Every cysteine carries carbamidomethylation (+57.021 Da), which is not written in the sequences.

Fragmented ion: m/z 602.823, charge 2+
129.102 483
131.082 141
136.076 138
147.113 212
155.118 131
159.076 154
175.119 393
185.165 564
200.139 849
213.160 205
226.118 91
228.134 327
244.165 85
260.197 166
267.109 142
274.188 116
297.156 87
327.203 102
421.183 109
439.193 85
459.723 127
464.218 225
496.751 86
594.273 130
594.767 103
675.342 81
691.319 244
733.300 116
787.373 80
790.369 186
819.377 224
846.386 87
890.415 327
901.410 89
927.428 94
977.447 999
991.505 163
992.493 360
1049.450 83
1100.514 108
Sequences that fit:
1) VLSADDKTN(deam)IK: 0.35
Precursor neutral mass: 1203.631 Da
Ions assigned:
mz,ion
147.113,y1
260.197,y2
992.493,y9
496.751,y9++
213.160,b2
129.102,y1-H2O
185.165,a2

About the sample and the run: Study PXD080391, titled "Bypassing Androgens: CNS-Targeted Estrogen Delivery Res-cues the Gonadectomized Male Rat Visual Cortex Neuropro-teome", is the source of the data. Organism: Rattus norvegicus. Visual cortex homogenized in 8 M urea, reduced, alkylated, trypsin digested, C18 cleanup; nanoLC on PepMap Neo C18 with Orbitrap Exploris 480, positive mode, DDA (90 min gradient) and DIA (60 min, variable 8 m/z windows). Experimental condition: strain: Brown Norway; material: visual cortex; treatment: orchiectomy. The digestion used trypsin. The spectra were recorded on Orbitrap Exploris 480.